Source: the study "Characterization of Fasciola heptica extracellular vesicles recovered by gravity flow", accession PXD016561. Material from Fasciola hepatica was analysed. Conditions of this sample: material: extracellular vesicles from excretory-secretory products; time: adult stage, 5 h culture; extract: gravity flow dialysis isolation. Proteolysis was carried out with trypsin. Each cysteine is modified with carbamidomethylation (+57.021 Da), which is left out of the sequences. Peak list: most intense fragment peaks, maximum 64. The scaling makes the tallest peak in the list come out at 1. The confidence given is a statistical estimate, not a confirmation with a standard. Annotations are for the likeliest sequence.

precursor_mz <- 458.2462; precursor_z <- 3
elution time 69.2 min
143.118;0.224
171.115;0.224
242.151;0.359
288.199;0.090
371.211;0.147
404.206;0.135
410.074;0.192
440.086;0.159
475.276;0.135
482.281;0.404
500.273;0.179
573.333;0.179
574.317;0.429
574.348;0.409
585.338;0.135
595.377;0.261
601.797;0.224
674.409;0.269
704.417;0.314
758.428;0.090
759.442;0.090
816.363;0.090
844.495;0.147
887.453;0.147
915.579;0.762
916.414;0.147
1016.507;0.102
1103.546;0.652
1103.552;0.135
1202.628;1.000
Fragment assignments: 288.199 (y(2)), 482.281 (y(4)), 595.377 (y(5)), 758.428 (y(6)), 1016.507 (y(8)), 1103.546 (y(9)), 1202.628 (y(10)), 171.115 (b(2)), 371.211 (y(6)-NH3^2), 143.118 (a(2))
Peptide matches: {"GIVSEEYLGHIR": "high"}
Modifications: none
Formula: C61H97N17O19
Calculated monoisotopic mass: 1371.7147 Da
Bond coverage: 7 of 11
From protein: Glycoside hydrolase subgroup catalytic core (D915_004368, A0A2H1CEZ1)
Position in protein: 91-102
Stretches of unproven order: G1-I2, G9-H10, I11-R12